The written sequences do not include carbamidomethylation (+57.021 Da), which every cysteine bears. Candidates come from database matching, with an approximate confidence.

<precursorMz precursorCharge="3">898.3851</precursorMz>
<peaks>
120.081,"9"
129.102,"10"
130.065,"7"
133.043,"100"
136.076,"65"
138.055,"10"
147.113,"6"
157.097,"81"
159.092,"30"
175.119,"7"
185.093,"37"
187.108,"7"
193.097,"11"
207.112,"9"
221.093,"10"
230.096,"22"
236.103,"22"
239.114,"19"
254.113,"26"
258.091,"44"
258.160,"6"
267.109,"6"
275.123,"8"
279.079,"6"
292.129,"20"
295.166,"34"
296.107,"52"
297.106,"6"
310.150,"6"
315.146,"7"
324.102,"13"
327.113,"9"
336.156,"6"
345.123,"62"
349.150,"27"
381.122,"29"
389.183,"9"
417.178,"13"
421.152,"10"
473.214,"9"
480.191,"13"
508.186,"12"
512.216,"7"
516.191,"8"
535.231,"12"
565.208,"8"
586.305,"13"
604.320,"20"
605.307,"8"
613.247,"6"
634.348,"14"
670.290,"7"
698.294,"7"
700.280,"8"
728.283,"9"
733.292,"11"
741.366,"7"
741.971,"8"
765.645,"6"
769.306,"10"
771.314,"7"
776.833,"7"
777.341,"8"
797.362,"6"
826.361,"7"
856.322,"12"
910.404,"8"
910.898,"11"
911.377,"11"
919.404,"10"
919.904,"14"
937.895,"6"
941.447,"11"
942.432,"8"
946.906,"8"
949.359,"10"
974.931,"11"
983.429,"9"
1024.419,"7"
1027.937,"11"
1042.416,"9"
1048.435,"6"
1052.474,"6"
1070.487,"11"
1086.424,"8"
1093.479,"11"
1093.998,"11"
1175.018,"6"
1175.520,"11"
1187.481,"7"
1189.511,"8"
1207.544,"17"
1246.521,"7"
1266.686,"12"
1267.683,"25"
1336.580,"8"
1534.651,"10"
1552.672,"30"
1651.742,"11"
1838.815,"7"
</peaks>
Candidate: SPCYGYQWVSEEHEEAHHTAYL (99%)
Theoretical neutral mass: 2692.1289 Da | Precursor error: +1.7 ppm | Matched intensity: 74% | Species: Homo sapiens | Observed mass: 2692.133 Da
Matched peaks:
- immonium C(cam), 133.043
- a(2)+, 157.097
- immonium Y, 136.076
- b(3)+, 345.123
- int. CY-CO, 296.107
- int. PC, 258.091
- b(2)+, 185.093
- y(2)+, 295.166
- immonium W, 159.092
- y(13)+, 1552.672
- int. CYG, 381.122
- int. GYQ, 349.150
- int. PC-CO, 230.096
- y(5)+, 604.320
- int. YQ, 292.129
- int. HT, 239.114
- y(10)+, 1207.544
- y(15)++ isotope, 919.904
- int. CY, 324.102
- a(4)+, 480.191
- y(5)-H2O+, 586.305
- int. GYQW, 535.231
- b(4)+, 508.186
- b(7)+, 856.322
- y(9)+, 1070.487
- y(18)++, 1093.479
- y(14)+, 1651.742
- y(8)+, 941.447
- y(16)-NH3++, 974.931
- y(19)++ isotope, 1175.520
- y(15)-H2O++ isotope, 910.898
- int. YG-CO, 193.097
- int. PCY, 421.152
- y(15)++, 919.404
- int. YG, 221.093
- y(13)-H2O+, 1534.651
- b(6)+, 728.283
- b(8)+, 1042.416
- y(16)++, 983.429
- b(3)-H2O+, 327.113
- int. HTAY, 473.214
- y(13)++ isotope, 777.341
- b(5)+, 565.208
- int. HH, 275.123
- y(11)+, 1336.580
- a(6)+, 700.280
- y(15)-H2O++, 910.404
- int. QW, 315.146
- y(6)+, 741.366
- y(14)++, 826.361
- int. YGYQ, 512.216
- int. VS, 187.108
- y(13)++, 776.833
- y(20)-NH3++, 1246.521
- b(8)-H2O+, 1024.419
- int. EH, 267.109
- int. HTA, 310.150
- int. TAY, 336.156
- y(9)-H2O+, 1052.474
- y(19)++, 1175.018

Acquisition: The sample was prepared from Homo sapiens. Sample conditions: material: cord blood serum; clinical group: HLA-conferred type 1 diabetes risk; time: birth. The sample was digested using trypsin. The spectra come from Q Exactive HF, and fragmentation was by HCD.